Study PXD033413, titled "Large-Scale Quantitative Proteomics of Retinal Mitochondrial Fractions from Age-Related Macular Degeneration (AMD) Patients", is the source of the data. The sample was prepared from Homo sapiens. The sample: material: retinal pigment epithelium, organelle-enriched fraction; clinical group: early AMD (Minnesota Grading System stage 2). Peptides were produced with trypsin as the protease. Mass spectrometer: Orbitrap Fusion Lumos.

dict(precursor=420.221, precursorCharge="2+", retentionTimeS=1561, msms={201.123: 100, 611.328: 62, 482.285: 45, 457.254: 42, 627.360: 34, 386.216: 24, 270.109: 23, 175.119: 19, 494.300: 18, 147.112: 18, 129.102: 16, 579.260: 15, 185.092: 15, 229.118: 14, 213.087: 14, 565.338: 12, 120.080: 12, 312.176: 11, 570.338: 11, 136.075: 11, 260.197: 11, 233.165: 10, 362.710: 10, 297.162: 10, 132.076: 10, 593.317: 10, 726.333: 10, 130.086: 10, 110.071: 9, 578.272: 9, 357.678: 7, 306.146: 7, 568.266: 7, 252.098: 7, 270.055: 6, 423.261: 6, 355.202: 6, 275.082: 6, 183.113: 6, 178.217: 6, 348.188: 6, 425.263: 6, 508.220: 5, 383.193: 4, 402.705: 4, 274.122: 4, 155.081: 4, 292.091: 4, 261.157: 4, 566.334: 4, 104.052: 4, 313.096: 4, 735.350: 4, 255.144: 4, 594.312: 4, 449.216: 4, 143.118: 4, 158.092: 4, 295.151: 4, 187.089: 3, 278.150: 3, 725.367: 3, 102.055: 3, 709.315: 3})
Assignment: DPGLAGGPR (confidence 99%)
Modifications: none
Monoisotopic mass: 838.4297 Da
Share of listed intensity explained: 27%
Bonds covered: 6 of 8
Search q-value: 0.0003
Protein match: Retinal guanylyl cyclase 1 (GUCY2D, Q02846)
Position in protein: 87-95
Species: Homo sapiens
Peaks accounted for: 175.119 -> y1, 386.216 -> y4, 457.254 -> y5, 570.338 -> y6, 627.360 -> y7, 362.710 -> y8²⁺, 213.087 -> b2, 270.109 -> b3, 383.193 -> b4, 158.092 -> y1-NH3, 255.144 -> y2-NH3, 252.098 -> b3-H2O, 185.092 -> a2